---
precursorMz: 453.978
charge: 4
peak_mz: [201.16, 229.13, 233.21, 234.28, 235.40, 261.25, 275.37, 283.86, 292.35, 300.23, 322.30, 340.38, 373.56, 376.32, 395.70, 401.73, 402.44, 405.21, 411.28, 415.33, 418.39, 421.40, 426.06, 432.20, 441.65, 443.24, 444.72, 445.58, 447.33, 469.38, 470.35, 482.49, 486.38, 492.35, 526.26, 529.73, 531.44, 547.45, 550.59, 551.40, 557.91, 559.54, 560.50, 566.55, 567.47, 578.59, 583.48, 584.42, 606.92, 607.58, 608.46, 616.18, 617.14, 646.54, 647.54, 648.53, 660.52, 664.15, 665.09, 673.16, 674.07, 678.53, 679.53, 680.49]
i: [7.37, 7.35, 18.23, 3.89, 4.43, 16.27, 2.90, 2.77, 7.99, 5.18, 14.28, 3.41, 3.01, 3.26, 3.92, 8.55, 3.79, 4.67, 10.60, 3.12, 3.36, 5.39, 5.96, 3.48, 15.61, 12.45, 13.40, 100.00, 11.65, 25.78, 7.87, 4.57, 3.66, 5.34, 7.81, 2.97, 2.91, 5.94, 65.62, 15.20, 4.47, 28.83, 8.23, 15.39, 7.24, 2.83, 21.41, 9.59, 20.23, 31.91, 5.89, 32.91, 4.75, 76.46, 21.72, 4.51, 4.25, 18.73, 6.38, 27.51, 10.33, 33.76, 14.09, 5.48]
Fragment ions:
* 322.30 = y2 +FR
* 469.38 = y3 +F
* 583.48 = y4 +N
* 607.58 = y10^2
* 559.54 = b10^2
* 616.18 = b11^2 +I
* 411.28 = b11^3
* 673.16 = b12^2 +N
* 678.53 = y5-H2O
* 664.15 = b12-H2O^2
* 550.59 = b10-H2O^2 or y9^2
* 470.35 = y3 M+1
* 584.42 = y4 M+1
* 679.53 = y5-H2O M+1
First choice: EM[Oxidation]AHDLHPGLINFFR (prob. 95%)
PTMs: oxidation on M2; Molecular formula: C82H121N23O22S; Theoretical neutral mass: 1811.8777 Da; Cleavages seen: 5 of 14; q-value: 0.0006; Neutral mass: 1811.883 Da

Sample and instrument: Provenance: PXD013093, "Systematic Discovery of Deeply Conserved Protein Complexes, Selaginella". Taxonomy: Selaginella moellendorffii. Experimental condition: run type: fraction series; material: green tissue; extract: native protein extract, size exclusion chromatography; fraction: SEC fraction 23. Digest: trypsin. Spectra were acquired on Orbitrap Fusion Lumos. Expect fragment mass errors of up to 0.5 m/z.